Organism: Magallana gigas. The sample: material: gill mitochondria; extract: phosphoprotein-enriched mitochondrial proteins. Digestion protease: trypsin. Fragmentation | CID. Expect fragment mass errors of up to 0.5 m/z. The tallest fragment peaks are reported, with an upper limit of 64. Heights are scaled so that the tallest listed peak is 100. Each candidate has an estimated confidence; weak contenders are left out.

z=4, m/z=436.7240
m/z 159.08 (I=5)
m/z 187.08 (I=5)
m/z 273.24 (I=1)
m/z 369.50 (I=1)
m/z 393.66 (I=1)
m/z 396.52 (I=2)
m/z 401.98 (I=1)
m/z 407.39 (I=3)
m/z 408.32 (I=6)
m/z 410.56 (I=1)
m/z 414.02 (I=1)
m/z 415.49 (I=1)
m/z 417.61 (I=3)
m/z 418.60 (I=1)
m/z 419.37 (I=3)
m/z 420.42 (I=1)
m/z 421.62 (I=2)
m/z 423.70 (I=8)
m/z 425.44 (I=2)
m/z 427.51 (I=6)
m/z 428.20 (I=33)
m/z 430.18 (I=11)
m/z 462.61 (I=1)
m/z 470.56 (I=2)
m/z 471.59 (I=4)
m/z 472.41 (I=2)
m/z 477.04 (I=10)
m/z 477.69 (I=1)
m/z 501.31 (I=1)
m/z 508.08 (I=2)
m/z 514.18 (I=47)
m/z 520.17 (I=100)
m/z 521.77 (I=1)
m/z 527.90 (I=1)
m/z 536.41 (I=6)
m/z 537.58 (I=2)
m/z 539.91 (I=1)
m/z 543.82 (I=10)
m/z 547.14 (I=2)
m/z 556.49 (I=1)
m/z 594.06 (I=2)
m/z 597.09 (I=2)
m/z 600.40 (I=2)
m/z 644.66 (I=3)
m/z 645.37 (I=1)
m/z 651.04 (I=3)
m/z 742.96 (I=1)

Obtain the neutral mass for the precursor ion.
Result 1742.867 Da; calc: (m/z − 1.00728) × 4.

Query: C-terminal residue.
K (lysine).

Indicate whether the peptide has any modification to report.
No, none.

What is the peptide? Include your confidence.
DAEKGGDEENTKPLLK
Certainty: firm

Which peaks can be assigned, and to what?
159.08: a2
187.08: b2
407.39: y7++
477.04: y13+++
514.18: b10-H2O++ or y14-H2O+++
520.17: y14+++
536.41: y9++
543.82: y15+++
651.04: y12++

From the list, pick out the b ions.
b2.

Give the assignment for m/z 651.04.
Ion: y12++. m/z: 651.04. Corresponds to the last 12 residues (GGDEENTKPLLK), charge 2+.